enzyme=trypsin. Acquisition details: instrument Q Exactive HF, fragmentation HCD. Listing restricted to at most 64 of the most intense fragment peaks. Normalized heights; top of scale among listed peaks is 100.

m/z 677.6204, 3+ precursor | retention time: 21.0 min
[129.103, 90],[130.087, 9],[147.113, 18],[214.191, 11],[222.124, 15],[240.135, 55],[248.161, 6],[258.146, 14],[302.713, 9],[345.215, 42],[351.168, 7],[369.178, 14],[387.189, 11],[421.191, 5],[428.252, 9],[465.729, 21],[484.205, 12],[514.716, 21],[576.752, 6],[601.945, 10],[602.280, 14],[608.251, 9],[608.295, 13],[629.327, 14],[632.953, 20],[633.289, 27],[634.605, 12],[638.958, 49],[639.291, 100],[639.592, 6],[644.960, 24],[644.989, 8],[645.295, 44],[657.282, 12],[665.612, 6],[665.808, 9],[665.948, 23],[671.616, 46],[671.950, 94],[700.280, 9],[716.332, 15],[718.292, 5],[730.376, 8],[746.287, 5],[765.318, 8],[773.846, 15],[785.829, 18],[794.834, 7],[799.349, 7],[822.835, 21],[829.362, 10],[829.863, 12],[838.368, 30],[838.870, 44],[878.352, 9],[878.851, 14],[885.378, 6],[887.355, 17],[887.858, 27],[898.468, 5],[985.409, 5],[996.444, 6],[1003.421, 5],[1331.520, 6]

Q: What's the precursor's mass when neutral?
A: First m/z − 1.00728, then × 3: 2029.839 Da.

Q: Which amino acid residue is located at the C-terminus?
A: Lysine (K)

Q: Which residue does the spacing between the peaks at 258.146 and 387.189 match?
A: It works out to 129.043, which fits glutamate (E) (residue mass 129.043).

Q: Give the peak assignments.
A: 147.113 y1 +K; 248.161 y2 +T; 345.215 y3 +P; 514.716 y8^2; 657.282 y11^2 +VAD; 765.318 y13^2 +TD; 822.835 y14^2 +D; 887.355 y15^2 +E; 634.605 y16^3 +K; 258.146 b2 +EK; 387.189 b3 +E; 718.292 b6 +DTD; 1003.421 b9 +VAD; 129.103 y1-18; 130.087 y1-17; 428.252 y4-98; 465.729 y8-98^2; 608.295 y11-98^2; 665.808 y12-98^2; 716.332 y13-98^2; 773.846 y14-98^2; 838.368 y15-98^2; 878.352 y15-18^2; 878.851 y15-17^2; 240.135 b2-18; 369.178 b3-18; 484.205 b4-18; 700.280 b6-18; 799.349 b7-18; 985.409 b9-18; 794.834 b14-98^2; 644.960 parent-98^3; 671.616 parent-18^3; 671.950 parent-17^3; 645.295 parent-98^3 iso1; 838.870 y15-98^2 iso1; 887.858 y15^2 iso1

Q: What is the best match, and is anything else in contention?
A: EKEDTDVADGC(cam)RET(ph)PTK (99%)